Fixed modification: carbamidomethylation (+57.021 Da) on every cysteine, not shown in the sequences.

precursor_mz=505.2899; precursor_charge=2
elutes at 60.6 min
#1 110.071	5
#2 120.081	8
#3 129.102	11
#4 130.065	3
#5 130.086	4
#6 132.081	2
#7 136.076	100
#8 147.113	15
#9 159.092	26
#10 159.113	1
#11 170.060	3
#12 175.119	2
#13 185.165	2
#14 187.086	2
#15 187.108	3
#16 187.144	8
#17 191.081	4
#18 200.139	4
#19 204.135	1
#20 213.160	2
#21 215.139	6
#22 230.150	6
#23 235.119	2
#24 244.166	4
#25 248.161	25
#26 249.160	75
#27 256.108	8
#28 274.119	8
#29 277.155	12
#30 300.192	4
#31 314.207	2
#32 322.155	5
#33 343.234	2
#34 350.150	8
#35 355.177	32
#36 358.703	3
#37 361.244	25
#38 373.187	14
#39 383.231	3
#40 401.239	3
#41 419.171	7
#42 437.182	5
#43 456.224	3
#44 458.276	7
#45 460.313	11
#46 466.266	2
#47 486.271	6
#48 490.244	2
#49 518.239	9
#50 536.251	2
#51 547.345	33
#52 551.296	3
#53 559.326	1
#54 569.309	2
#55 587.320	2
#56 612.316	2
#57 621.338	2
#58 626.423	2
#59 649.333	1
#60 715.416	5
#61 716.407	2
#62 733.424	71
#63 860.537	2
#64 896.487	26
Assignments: 147.113 is y1 +K; 248.161 is y2 +T; 361.244 is y3 +I; 460.313 is y4 +V; 547.345 is y5 +S; 733.424 is y6 +W; 896.487 is y7 +Y; 277.155 is b2 +IY; 649.333 is b5 +WSV; 129.102 is y1-H2O; 130.086 is y1-NH3; 230.150 is y2-H2O; 343.234 is y3-H2O; 715.416 is y6-H2O; 358.703 is y6-NH3^2; 249.160 is a2; 621.338 is a5; 159.113 is SV-CO internal; 185.165 is VI-CO internal; 187.108 is SV internal; 187.144 is IT-CO internal; 213.160 is VI internal; 215.139 is IT internal; 256.108 is WS-H2O internal; 274.119 is WS internal; 300.192 is SVI internal; 314.207 is VIT internal; 322.155 is YW-CO internal; 350.150 is YW internal; 355.177 is WSV-H2O internal; 373.187 is WSV internal; 401.239 is SVIT internal; 419.171 is YWS-H2O internal; 437.182 is YWS internal; 486.271 is WSVI internal; 536.251 is YWSV internal; 136.076 is immonium Y; 159.092 is immonium W
Peptide call: IYWSVITK (prob. 99%)
Modified residues: none | Error: +0.8 ppm | Matched intensity: 88% | Backbone bonds with an ion: 7 of 7 | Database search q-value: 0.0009 | Source protein: CTP synthase (pyrG, A0A857DP54) | Species: Dehalobacter restrictus

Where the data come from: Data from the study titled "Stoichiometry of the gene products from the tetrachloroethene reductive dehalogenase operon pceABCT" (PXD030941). The sample was taken from Dehalobacter restrictus. Cell-free extracts and soluble and membrane fractions from cultures grown on H2 with tetrachloroethene were analysed by discovery shotgun proteomics. These runs guided peptide selection for a targeted, heavy-peptide quantification. The proteins had been digested by trypsin. Spectra from Orbitrap Exploris 480, fragmentation method HCD.